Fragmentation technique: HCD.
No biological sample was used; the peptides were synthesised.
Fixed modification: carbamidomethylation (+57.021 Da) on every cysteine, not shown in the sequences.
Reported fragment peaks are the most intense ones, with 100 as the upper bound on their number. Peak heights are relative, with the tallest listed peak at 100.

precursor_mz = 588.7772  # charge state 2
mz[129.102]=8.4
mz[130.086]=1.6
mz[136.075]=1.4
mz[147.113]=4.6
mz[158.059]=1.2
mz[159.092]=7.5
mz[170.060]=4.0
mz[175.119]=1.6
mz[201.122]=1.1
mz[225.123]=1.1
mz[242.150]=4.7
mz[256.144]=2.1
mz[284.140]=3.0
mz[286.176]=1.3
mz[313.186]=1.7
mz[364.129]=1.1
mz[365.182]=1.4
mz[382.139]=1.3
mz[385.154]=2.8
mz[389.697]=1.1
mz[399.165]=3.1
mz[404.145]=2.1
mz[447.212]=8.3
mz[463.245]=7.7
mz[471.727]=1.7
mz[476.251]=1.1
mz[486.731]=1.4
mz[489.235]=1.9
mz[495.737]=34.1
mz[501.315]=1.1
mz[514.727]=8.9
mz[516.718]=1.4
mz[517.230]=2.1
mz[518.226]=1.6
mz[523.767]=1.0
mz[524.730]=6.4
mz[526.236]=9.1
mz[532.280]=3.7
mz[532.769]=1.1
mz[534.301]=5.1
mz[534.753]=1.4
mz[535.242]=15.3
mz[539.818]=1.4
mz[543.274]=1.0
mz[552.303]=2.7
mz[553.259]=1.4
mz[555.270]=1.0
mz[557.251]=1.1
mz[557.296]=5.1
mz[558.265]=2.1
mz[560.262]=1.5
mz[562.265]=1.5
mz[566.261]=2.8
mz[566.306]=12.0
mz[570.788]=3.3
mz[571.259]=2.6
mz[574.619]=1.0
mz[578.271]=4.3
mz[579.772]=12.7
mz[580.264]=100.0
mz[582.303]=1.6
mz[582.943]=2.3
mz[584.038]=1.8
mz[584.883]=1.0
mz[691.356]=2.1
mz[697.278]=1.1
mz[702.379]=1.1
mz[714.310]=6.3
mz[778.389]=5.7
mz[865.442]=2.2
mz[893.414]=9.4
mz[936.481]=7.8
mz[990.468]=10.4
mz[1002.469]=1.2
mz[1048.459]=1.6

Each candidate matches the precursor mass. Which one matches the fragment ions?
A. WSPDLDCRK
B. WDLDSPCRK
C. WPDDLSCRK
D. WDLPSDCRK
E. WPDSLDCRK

E, namely WPDSLDCRK.

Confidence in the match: secure, 99%
Interpreted peaks: y1-H2O 129.102, y1-NH3 130.086, y1 147.113, W immonium 159.092, internal-SL 201.122, a2 256.144, b2 284.140, y6(2+) 389.697, b3 399.165, y7(2+) 447.212, y3 463.245, y8-H2O(2+) 486.731, y8(2+) 495.737, y4-H2O 560.262, y4 578.271, precursor-H2O(2+) 579.772, precursor-NH3(2+) 580.264, y5 691.356, b6 714.310, y6 778.389, y7 893.414, y8 990.468